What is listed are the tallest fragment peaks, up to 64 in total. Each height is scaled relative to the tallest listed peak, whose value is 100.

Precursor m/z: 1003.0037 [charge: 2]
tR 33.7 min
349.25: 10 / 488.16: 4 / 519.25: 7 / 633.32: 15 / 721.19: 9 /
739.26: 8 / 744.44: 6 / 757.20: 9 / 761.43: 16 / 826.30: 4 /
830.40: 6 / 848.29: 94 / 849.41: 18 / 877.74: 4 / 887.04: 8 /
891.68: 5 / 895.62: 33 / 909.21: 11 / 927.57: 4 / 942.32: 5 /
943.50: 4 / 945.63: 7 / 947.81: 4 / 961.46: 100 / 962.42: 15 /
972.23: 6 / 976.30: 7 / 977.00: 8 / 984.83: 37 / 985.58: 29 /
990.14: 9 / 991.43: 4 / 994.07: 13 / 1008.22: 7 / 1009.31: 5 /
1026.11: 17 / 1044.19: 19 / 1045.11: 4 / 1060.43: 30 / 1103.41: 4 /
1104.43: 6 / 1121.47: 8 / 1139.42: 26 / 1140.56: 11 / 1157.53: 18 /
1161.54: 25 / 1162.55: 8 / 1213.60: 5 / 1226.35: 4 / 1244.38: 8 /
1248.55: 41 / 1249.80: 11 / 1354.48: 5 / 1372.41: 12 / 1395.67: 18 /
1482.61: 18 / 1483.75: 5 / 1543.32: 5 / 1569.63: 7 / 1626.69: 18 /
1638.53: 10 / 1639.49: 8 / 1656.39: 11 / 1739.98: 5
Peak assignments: y3 +TTK at 349.25, y5 +GL at 519.25, y6 +N at 633.32, y7 +Q at 761.43, y8 +S at 848.29, y9 +L at 961.46, y10 +V at 1060.43, y11 +T at 1161.54, y12 +S at 1248.55, y13 +F at 1395.67, y14 +S at 1482.61, y15 +S at 1569.63, y16 +G at 1626.69, y17^2 +Y at 895.62, b7 at 757.20, b10 +STV at 1044.19, b11 +L at 1157.53, b12 +S at 1244.38, b13 +Q at 1372.41, y8-H2O at 830.40, b7-H2O at 739.26, b8-H2O at 826.30, b11-H2O at 1139.42, b12-H2O at 1226.35, b13-H2O at 1354.48, b16-H2O at 1638.53, precursor-H2O^2 at 994.07, y8 iso1 at 849.41, y9 iso1 at 962.42, b10 iso1 at 1045.11, b11-H2O iso1 at 1140.56, y11 iso1 at 1162.55, y14 iso1 at 1483.75, b16-H2O iso1 at 1639.49
Matches: {"SQYGSSFSTVLSQNGLTTK": 0.99}
Modified residues: none | Chemical formula: C86H137N23O32 | Monoisotopic mass: 2003.9800 Da | Share of listed intensity explained: 72% | Backbone bonds with an ion: 14 of 18 | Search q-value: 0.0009 | Order not shown by the fragments: S1-Q2, G15-L16, T17-K19

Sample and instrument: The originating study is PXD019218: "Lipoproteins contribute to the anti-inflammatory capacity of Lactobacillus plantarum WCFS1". Origin (species): Lactiplantibacillus plantarum WCFS1. Lactobacillus plantarum WCFS1 wild type and its lgt (prolipoprotein diacylglyceryl transferase) deletion mutant were compared by proteomics of culture supernatant proteins. The aim was to see how loss of lipoprotein acylation changes the secreted proteins, including release of lipoproteins. Proteins were proteolysed with trypsin. The peptide ions were fragmented by CID; the mass spectrometer was LTQ Orbitrap. MS2 resolution: low (0.5 m/z tolerance).